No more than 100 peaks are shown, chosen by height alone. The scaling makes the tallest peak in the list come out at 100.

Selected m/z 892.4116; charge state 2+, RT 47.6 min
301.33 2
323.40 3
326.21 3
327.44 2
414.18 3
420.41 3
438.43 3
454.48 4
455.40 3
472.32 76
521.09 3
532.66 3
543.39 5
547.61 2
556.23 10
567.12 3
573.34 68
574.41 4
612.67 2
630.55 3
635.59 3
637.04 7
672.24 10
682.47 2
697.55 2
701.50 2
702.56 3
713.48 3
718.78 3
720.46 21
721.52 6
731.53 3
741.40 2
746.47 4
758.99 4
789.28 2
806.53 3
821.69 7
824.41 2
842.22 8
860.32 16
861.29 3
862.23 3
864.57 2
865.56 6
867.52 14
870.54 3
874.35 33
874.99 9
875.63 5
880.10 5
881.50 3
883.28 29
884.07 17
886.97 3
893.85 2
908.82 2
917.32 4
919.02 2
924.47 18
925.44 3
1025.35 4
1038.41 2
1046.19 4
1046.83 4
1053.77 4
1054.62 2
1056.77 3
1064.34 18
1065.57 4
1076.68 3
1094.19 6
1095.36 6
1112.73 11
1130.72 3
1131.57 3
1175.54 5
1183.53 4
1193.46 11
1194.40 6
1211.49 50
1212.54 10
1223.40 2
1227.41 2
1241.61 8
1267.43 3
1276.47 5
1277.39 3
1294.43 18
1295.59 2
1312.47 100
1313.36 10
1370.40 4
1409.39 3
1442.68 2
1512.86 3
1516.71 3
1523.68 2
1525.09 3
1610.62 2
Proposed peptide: AAEAAEESTGFFTPNNK (0.99)
Modified residues: none
Precursor error: +1.5 ppm
Matched intensity: 66%
Protein: Lysine--tRNA ligase (lysS, A0A1M5ZXE0)
Residues: 530-546
Neutral mass: 1782.809 Da
Residues the ladder does not order: A1-E3, S8-T9, P14-N15, N16-K17
Assignments:
414.18 b5
472.32 y4
543.39 b6
556.23 y5-17
573.34 y5
574.41 y5 13C
672.24 b7
720.46 y6
741.40 b8-18
860.32 b9
861.29 b9 13C
867.52 y7
883.28 precursor-18^2+
917.32 b10
924.47 y8
925.44 y8 13C
1064.34 b11
1112.73 y10
1193.46 b12-18
1194.40 b12-18 13C
1211.49 b12
1212.54 b12 13C
1241.61 y11
1294.43 b13-18
1295.59 b13-18 13C
1312.47 b13
1313.36 b13 13C
1512.86 y14
1523.68 b15

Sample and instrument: Digestion enzyme: trypsin. The method of fragmentation was CID. Fragment m/z values are accurate only to about 0.5.